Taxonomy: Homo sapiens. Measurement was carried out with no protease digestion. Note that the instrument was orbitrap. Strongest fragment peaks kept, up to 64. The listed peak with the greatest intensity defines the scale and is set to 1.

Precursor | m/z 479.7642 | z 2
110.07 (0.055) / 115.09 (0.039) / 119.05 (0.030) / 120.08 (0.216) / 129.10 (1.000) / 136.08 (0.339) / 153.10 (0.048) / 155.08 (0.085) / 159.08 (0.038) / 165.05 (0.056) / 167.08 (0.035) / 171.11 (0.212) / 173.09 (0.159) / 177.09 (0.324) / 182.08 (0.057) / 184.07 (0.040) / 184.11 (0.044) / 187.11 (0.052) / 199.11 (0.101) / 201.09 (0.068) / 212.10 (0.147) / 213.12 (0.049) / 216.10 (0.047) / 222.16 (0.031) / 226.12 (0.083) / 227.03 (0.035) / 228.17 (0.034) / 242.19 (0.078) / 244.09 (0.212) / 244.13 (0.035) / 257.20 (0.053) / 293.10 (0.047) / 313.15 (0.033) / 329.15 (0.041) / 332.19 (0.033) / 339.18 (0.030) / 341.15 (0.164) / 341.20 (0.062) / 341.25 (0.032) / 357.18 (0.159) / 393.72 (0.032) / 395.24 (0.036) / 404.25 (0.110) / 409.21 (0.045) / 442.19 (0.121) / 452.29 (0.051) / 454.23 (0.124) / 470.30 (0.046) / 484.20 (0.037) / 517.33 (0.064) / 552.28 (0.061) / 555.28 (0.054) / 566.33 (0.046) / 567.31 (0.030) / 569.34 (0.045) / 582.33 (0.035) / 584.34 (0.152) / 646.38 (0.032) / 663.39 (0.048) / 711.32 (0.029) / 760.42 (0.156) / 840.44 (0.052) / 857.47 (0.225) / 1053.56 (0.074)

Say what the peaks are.
m/z 177.09: y2
m/z 404.25: y4
m/z 517.33: y5
m/z 646.38: y6
m/z 760.42: y7
m/z 857.47: y8
m/z 199.11: b2
m/z 313.15: b3
m/z 442.19: b4
m/z 555.28: b5
m/z 159.08: y2-H2O
m/z 840.44: y8-NH3
m/z 171.11: a2
m/z 341.15: PNE internal
m/z 341.25: IKV internal
m/z 357.18: NEI internal
m/z 454.23: PNEI internal
m/z 470.30: EIKV internal
m/z 582.33: PNEIK internal

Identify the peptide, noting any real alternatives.
  TPNEIKVSA - 99%

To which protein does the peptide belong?
Microtubule-associated protein 1B (MAP1B, P46821), residues 1282 to 1290.

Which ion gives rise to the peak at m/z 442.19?
Peak m/z 442.19 -> b4: the first 4 residues (TPNE), charge 1+.

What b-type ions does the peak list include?
b2, b3, b4 and b5.

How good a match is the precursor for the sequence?
The mass error is +0.8 ppm, as the calculated m/z is 479.7638.